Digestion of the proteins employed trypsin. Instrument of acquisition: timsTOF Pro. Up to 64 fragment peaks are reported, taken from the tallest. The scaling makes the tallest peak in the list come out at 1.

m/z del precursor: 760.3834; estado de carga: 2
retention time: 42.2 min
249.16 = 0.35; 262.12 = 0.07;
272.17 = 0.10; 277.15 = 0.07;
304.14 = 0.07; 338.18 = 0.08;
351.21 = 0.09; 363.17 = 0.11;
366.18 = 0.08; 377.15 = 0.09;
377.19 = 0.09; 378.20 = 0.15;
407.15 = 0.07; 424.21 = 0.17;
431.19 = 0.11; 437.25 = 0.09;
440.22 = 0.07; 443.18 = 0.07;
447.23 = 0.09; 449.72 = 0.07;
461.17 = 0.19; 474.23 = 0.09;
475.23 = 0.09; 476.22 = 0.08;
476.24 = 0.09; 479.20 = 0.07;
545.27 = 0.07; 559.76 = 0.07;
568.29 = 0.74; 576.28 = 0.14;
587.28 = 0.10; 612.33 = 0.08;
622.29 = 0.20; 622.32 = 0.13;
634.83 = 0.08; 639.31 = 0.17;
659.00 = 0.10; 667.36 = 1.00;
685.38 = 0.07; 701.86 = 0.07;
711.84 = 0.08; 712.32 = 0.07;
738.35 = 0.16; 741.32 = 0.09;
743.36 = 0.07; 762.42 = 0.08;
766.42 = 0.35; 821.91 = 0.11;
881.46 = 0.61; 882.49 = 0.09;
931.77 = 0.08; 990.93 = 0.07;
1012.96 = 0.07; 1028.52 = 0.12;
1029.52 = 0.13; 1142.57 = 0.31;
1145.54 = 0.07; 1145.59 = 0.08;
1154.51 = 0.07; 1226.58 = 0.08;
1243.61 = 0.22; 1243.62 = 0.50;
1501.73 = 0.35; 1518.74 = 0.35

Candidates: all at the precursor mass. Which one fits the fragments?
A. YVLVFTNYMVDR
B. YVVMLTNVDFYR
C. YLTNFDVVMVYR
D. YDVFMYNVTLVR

C
Compare the matched b and y ions: 1 for A, 1 for B, 13 for C and 0 for D.

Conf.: almost certain
Assignments: 667.36 -> y5, 568.29 -> y4, 881.46 -> y7, 249.16 -> a2, 766.42 -> y6, 1142.57 -> y9, 1243.61 -> y10, 622.29 -> b5-NH3, 639.31 -> b5, 378.20 -> b3, 622.32 -> y10++, 1029.52 -> y8 13C, 1028.52 -> y8, 363.17 -> TNF internal, 437.25 -> y3, 377.15 -> NFD internal, 474.23 -> b4-H2O, 338.18 -> y2, 1226.58 -> y10-NH3, 277.15 -> b2, 262.12 -> NF internal